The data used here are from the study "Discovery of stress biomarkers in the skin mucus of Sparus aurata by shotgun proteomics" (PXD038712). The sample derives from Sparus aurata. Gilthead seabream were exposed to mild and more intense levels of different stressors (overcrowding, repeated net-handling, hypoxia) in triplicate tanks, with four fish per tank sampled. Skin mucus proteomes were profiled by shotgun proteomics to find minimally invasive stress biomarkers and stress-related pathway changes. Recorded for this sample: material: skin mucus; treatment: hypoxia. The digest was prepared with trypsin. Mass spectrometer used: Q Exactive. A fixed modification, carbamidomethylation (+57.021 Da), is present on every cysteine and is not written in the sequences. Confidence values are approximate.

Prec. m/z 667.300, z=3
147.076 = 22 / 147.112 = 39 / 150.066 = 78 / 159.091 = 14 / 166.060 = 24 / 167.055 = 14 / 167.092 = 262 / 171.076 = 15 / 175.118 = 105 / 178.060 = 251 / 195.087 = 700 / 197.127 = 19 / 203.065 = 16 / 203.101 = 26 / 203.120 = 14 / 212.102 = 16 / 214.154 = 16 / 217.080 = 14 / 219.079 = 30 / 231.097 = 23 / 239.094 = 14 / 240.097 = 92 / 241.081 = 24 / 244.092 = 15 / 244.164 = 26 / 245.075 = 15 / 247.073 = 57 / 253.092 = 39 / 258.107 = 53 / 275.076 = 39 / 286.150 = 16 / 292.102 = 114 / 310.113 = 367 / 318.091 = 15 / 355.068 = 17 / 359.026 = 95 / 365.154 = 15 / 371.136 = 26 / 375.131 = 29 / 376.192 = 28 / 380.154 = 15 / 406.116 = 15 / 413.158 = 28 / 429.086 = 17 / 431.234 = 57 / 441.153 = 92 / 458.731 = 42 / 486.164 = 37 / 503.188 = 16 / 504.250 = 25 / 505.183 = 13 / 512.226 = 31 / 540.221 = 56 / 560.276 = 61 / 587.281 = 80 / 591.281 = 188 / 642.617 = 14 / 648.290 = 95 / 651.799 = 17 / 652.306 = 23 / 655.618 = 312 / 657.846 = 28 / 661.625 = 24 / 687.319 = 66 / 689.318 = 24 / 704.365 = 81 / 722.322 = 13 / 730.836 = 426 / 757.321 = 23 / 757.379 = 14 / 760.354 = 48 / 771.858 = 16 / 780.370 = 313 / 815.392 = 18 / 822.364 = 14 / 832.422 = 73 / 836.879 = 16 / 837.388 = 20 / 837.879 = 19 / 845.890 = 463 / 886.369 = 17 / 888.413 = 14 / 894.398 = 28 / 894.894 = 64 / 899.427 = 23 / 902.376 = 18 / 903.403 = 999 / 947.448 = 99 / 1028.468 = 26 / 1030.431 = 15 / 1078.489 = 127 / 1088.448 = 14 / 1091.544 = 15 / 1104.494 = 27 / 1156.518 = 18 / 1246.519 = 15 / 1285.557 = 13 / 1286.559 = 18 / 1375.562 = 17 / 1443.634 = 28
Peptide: GHDMVSAEQERAEEQQR
Probability correct: 99%
PTMs: none
Molecular formula: C78H126N28O32S
Theoretical neutral mass: 1998.8814 Da
Share of listed intensity explained: 69%
Cleavages seen: 14 of 16
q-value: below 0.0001
Protein: FinTRIM family, member 83 (ftr83, A0A671U860)
Species: Sparus aurata
Measured neutral mass: 1998.878 Da
Residues the ladder does not order: Q9-E10
Fragment assignments: y15^2+ (903.403), b2 (195.087), y14^2+ (845.890), y12^2+ (730.836), b3 (310.113), y13^2+ (780.370), a2 (167.092), b3-18 (292.102), y1 (175.118), y16^3+ (648.290), b4 (441.153), int. EQ-18 (240.097), y9^2+ (587.281), y11^2+ (687.319), y15-17^2+ (894.894), y4 (560.276), int. DM (247.073), y3 (431.234), b5 (540.221), int. EQ (258.107), y6 (760.354), y7^2+ (458.731), int. HD (253.092), a5 (512.226), int. DM-28 (219.079), y12-17 (1443.634), a4 (413.158), y15-18^2+ (894.398), y8-17 (1028.468), y5 (689.318), parent-17^3+ (661.625), y7-17 (899.427), y10^2+ isotope (652.306), y14-18^2+ isotope (837.388), y9-17 (1156.518), y10^2+ (651.799), y2-17 (286.150), y14-18^2+ (836.879), y13-17^2+ (771.858), y12-17^2+ (722.322)